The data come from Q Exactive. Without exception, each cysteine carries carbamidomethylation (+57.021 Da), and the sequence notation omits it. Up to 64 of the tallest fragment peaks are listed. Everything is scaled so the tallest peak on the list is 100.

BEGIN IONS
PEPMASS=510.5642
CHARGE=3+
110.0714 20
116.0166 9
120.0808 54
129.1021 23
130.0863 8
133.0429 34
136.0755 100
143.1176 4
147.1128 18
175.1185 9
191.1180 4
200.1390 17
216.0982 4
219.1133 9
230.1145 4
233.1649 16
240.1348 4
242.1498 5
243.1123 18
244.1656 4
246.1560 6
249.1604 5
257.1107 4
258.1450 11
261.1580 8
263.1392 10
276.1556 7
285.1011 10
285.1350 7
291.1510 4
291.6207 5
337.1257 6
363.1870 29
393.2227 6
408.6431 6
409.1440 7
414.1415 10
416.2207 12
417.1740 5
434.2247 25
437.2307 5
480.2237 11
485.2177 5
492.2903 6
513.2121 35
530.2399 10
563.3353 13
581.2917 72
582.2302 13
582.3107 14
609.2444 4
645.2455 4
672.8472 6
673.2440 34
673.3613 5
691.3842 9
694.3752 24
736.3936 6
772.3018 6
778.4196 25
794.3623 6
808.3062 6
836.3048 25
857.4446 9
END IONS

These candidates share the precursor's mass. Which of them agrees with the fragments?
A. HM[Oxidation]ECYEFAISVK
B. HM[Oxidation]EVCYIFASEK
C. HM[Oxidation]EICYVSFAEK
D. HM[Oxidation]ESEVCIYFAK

HM[Oxidation]EVCYIFASEK, candidate B. The number of matched b and y ions is 3 for A, 15 for B, 6 for C and 3 for D.

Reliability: confident
Fragment annotation: Imm-H at 110.0714 | Imm-F at 120.0808 | y1-H2O at 129.1021 | y1-NH3 at 130.0863 | Imm-C(cam) at 133.0429 | Imm-Y at 136.0755 | y1 at 147.1128 | int FA-CO at 191.1180 | int FA at 219.1133 | int IF-CO at 233.1649 | b4++ at 257.1107 | y2-H2O at 258.1450 | int IF at 261.1580 | y2 at 276.1556 | b2 at 285.1011 | y5++ at 291.1510 | b5++ at 337.1257 | y3 at 363.1870 | b3 at 414.1415 | y4-H2O at 416.2207 | y4 at 434.2247 | a4 at 485.2177 | b4 at 513.2121 | y5 at 581.2917 | b5-CH4SO at 609.2444 | a5 at 645.2455 | b5 at 673.2440 | y6 at 694.3752 | b6-CH4SO at 772.3018 | a6 at 808.3062 | b6 at 836.3048 | y7 at 857.4446